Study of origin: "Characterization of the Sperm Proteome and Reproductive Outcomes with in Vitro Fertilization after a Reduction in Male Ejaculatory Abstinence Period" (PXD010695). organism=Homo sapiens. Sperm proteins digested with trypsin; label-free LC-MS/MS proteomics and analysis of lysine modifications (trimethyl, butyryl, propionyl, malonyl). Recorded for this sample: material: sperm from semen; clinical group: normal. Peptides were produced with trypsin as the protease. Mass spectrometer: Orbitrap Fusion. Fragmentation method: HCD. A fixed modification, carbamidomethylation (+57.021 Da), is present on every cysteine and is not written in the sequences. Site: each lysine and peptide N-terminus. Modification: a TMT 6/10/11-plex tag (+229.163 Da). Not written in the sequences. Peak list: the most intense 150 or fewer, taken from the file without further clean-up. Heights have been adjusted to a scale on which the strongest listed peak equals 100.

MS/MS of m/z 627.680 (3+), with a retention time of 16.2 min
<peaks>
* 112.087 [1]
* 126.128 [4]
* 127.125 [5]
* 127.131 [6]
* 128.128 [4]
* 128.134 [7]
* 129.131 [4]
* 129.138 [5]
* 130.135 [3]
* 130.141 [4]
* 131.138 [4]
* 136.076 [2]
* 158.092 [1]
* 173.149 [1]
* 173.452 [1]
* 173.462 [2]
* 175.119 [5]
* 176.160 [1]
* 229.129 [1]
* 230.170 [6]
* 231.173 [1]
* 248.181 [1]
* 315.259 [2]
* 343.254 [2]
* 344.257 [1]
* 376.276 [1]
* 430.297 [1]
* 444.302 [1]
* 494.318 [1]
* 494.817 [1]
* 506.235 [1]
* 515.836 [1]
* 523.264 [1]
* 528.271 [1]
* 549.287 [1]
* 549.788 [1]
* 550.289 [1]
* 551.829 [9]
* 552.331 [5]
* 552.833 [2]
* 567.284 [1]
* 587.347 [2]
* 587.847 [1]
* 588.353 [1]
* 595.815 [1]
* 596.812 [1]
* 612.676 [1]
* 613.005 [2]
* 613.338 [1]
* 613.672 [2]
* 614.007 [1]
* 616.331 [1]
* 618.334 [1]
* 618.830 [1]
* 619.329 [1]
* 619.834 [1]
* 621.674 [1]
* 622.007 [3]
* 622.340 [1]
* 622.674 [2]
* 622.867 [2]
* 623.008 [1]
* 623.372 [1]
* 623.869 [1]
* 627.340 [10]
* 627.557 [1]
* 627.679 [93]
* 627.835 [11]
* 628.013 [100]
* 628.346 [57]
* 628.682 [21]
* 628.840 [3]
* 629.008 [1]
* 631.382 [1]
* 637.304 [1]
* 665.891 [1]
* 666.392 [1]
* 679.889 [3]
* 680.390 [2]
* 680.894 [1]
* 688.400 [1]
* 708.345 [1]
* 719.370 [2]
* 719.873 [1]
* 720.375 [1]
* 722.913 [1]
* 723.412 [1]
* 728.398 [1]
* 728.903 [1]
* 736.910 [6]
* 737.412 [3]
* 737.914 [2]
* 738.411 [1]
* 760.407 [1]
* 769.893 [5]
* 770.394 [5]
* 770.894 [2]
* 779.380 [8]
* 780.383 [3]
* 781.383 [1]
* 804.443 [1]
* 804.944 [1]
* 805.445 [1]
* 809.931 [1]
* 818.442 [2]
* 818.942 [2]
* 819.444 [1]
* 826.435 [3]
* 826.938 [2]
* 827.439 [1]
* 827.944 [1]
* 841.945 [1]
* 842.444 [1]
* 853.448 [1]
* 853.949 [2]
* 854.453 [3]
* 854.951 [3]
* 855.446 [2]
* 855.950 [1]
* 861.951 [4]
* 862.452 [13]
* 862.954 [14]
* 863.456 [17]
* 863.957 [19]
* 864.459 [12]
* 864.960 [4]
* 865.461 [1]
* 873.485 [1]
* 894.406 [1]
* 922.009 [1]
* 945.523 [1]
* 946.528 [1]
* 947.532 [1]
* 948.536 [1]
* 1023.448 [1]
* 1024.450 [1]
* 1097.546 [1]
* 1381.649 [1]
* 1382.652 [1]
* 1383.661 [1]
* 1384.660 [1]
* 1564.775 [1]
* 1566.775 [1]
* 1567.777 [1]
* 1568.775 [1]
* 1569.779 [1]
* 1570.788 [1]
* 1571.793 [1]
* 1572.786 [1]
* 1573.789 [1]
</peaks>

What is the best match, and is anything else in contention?
ITGKEDAANNYAR
Posterior probability: 99%

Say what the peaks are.
ion	m/z
imm R-NH3	112.087
tag reporter	126.128
tag reporter	127.125
tag reporter	127.131
tag reporter	128.128
tag reporter	128.134
tag reporter	129.131
tag reporter	129.138
tag reporter	130.135
tag reporter	130.141
tag reporter	131.138
imm Y	136.076
y1-NH3	158.092
y1	175.119
y2-NH3	229.129
whole tag	230.170
whole tag isotope	231.173
a1	315.259
b1	343.254
b1 isotope	344.257
b2	444.302
b5++	494.318
b5++ isotope	494.817
y4-NH3	506.235
y4	523.264
b6++	551.829
b6++ isotope	552.331
b6++ 2nd isotope	552.833
b7++	587.347
b7++ isotope	587.847
b7++ 2nd isotope	588.353
p-H2O+++	621.674
p-NH3+++	622.007
p-NH3+++ isotope	622.340
p-NH3+++ 2nd isotope	622.674
b8++	622.867
p-NH3+++ 3rd isotope	623.008
b8++ isotope	623.372
b8++ 2nd isotope	623.869
p+++	627.679
p+++ isotope	628.013
p+++ 2nd isotope	628.346
p+++ 3rd isotope	628.682
y5	637.304
b9++	679.889
b9++ isotope	680.390
b9++ 2nd isotope	680.894
y6	708.345
y11++	719.370
y11++ isotope	719.873
y11++ 2nd isotope	720.375
b10-NH3++	728.398
b10-NH3++ isotope	728.903
b10++	736.910
b10++ isotope	737.412
b10++ 2nd isotope	737.914
b10++ 3rd isotope	738.411
y12++	769.893
y12++ isotope	770.394
y12++ 2nd isotope	770.894
y7	779.380
y7 isotope	780.383
y7 2nd isotope	781.383
b11-NH3++	809.931
b11++	818.442
b11++ isotope	818.942
b11++ 2nd isotope	819.444
y8	894.406
y9	1023.448
y9 isotope	1024.450

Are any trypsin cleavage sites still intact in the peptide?
Yes, 1; the enzyme did not cut after K4.